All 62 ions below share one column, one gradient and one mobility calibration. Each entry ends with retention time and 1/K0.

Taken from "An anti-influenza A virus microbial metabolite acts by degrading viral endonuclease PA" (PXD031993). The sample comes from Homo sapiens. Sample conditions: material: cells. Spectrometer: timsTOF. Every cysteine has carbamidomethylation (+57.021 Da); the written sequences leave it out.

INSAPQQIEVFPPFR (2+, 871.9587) RT 72.3 min; 1/K0 = 1.093
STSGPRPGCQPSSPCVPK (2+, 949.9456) RT 15.0 min; 1/K0 = 1.113
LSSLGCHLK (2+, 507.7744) RT 15.0 min; 1/K0 = 0.896
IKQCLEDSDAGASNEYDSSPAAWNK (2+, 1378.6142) RT 34.3 min; 1/K0 = 1.339
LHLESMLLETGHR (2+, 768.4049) RT 45.4 min; 1/K0 = 1.112
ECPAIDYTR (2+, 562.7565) RT 23.1 min; 1/K0 = 0.887
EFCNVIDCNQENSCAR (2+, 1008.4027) RT 32.6 min; 1/K0 = 1.154
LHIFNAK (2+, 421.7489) RT 21.8 min; 1/K0 = 0.804
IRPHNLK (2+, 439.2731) RT 6.9 min; 1/K0 = 0.817
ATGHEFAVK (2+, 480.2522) RT 10.3 min; 1/K0 = 0.841
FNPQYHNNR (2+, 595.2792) RT 8.4 min; 1/K0 = 0.913
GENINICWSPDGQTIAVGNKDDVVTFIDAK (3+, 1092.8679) RT 75.8 min; 1/K0 = 1.092
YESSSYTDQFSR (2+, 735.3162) RT 26.6 min; 1/K0 = 0.987
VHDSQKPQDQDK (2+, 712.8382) RT 3.0 min; 1/K0 = 0.952
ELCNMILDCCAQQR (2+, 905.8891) RT 48.3 min; 1/K0 = 1.117
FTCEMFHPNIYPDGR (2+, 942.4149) RT 51.3 min; 1/K0 = 1.164
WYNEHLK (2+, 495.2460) RT 16.3 min; 1/K0 = 0.852
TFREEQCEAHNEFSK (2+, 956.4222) RT 13.4 min; 1/K0 = 1.122
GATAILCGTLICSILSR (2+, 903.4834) RT 85.6 min; 1/K0 = 1.139
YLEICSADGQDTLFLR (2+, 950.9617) RT 70.0 min; 1/K0 = 1.149
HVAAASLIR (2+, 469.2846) RT 18.6 min; 1/K0 = 0.834
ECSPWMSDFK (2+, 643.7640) RT 50.4 min; 1/K0 = 0.946
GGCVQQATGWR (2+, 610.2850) RT 20.4 min; 1/K0 = 0.900
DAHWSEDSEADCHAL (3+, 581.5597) RT 29.5 min; 1/K0 = 0.831
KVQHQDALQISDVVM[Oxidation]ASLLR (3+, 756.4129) RT 63.0 min; 1/K0 = 0.952
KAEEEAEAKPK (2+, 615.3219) RT 5.2 min; 1/K0 = 0.952
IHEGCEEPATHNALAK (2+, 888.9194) RT 9.3 min; 1/K0 = 1.122
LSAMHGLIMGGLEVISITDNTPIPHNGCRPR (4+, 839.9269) RT 79.0 min; 1/K0 = 1.004
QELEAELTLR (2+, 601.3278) RT 46.4 min; 1/K0 = 0.925
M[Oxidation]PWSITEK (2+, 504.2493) RT 31.2 min; 1/K0 = 0.835
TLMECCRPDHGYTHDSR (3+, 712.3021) RT 11.6 min; 1/K0 = 0.901
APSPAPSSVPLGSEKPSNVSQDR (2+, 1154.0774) RT 28.3 min; 1/K0 = 1.254
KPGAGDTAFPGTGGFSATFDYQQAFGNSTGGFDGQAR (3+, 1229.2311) RT 71.5 min; 1/K0 = 1.121
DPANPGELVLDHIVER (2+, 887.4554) RT 69.2 min; 1/K0 = 1.176
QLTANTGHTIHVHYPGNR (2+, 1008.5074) RT 19.5 min; 1/K0 = 1.184
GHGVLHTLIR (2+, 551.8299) RT 19.5 min; 1/K0 = 0.902
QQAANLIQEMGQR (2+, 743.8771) RT 43.3 min; 1/K0 = 1.019
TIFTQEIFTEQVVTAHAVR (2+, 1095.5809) RT 68.5 min; 1/K0 = 1.269
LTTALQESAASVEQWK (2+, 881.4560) RT 54.8 min; 1/K0 = 1.114
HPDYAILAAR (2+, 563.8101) RT 30.7 min; 1/K0 = 0.913
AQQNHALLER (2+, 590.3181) RT 10.7 min; 1/K0 = 0.926
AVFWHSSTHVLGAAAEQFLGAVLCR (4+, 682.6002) RT 84.1 min; 1/K0 = 0.849
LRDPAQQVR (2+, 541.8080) RT 9.6 min; 1/K0 = 0.897
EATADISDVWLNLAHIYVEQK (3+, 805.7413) RT 86.5 min; 1/K0 = 1.042
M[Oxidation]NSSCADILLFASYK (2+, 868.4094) RT 69.5 min; 1/K0 = 1.095
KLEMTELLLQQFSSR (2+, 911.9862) RT 74.8 min; 1/K0 = 1.139
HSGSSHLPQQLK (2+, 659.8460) RT 8.6 min; 1/K0 = 1.004
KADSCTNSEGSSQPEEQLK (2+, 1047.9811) RT 9.6 min; 1/K0 = 1.161
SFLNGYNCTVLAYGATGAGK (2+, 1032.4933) RT 63.8 min; 1/K0 = 1.190
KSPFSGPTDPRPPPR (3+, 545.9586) RT 18.4 min; 1/K0 = 0.892
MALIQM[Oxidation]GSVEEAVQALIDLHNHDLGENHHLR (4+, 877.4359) RT 80.1 min; 1/K0 = 1.075
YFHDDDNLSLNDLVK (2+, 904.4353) RT 57.0 min; 1/K0 = 1.125
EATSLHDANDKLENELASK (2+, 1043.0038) RT 30.5 min; 1/K0 = 1.192
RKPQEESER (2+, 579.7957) RT 2.0 min; 1/K0 = 0.886
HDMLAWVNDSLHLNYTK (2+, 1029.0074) RT 69.0 min; 1/K0 = 1.267
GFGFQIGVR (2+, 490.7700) RT 56.0 min; 1/K0 = 0.831
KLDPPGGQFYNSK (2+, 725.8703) RT 27.6 min; 1/K0 = 0.994
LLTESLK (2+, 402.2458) RT 25.7 min; 1/K0 = 0.764
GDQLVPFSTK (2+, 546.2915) RT 42.7 min; 1/K0 = 0.895
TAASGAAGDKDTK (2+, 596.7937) RT 3.4 min; 1/K0 = 0.941
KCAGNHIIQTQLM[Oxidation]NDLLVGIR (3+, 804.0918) RT 88.3 min; 1/K0 = 1.054
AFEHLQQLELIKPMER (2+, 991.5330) RT 55.1 min; 1/K0 = 1.221